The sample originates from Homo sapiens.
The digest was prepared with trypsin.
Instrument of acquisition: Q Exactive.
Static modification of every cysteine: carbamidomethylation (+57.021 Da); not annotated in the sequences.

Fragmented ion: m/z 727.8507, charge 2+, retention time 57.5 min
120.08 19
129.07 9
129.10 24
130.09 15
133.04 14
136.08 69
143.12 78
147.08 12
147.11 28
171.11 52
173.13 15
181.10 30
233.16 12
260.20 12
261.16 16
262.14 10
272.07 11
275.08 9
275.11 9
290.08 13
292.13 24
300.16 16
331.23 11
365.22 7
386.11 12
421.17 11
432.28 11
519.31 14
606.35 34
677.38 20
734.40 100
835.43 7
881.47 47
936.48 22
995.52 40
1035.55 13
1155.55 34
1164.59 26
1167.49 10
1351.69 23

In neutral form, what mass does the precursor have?
1453.687 Da, obtained as 2 × (m/z − 1.00728).

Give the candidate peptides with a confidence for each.
* GLECNFGASSTALK - very high, 99%

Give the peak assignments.
120.08 = immonium F, 129.07 = internal GA, 129.10 = y1-H2O+, 130.09 = y1-NH3+, 133.04 = immonium C(cam), 143.12 = a2+, 147.11 = y1+, 171.11 = b2+, 260.20 = y2+, 272.07 = internal EC-H2O, 290.08 = internal EC, 300.16 = b3+, 331.23 = y3+, 432.28 = y4+, 519.31 = y5+, 606.35 = y6+, 677.38 = y7+, 734.40 = y8+, 881.47 = y9+, 995.52 = y10+, 1155.55 = y11+